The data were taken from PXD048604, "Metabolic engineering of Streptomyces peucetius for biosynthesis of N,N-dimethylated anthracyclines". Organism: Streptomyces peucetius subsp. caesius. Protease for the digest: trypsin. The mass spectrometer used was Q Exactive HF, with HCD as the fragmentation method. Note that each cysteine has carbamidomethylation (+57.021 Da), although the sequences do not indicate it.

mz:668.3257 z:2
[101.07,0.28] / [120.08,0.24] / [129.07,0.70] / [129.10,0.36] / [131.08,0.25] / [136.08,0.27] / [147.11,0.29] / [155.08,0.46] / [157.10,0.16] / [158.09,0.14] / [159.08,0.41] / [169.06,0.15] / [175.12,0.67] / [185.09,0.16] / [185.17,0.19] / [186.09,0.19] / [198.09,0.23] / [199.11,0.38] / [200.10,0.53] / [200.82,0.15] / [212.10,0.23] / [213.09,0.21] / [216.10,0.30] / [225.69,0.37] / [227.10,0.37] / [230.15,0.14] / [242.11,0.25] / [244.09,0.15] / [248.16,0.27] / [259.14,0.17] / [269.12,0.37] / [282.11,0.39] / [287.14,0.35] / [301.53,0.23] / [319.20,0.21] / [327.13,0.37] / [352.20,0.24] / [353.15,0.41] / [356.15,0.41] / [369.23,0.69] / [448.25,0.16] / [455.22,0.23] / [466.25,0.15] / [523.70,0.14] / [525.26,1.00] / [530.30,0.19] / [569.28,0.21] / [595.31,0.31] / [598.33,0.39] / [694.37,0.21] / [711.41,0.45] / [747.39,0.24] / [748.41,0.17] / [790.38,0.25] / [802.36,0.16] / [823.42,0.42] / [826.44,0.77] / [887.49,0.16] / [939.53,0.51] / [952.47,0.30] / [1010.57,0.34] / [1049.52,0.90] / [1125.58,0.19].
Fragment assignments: y1 +K (147.11), y2 +T (248.16), y3 +A (319.20), y5 +FE (595.31), y6 +V (694.37), y7 +E (823.42), y8 +E (952.47), y9 +P (1049.52), y9^2+ (525.26), b2 +AG (129.07), b3 +A (200.10), b4 +S (287.14), y1-H2O (129.10), y2-H2O (230.15), b4-H2O (269.12), a2 (101.07), a4 (259.14), internal GAS-H2O (198.09), internal GAS (216.10), internal PEE (356.15), internal PEEV (455.22), immonium F (120.08)
Suggested sequence: AGASPEEVFEATK
Est. probability: 99%
Chemical formula: C58H90N14O22 | Monoisotopic mass: 1334.6354 Da | Explained intensity: 41% | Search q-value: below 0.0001 | Order taken from the database: A1-G2, F9-E10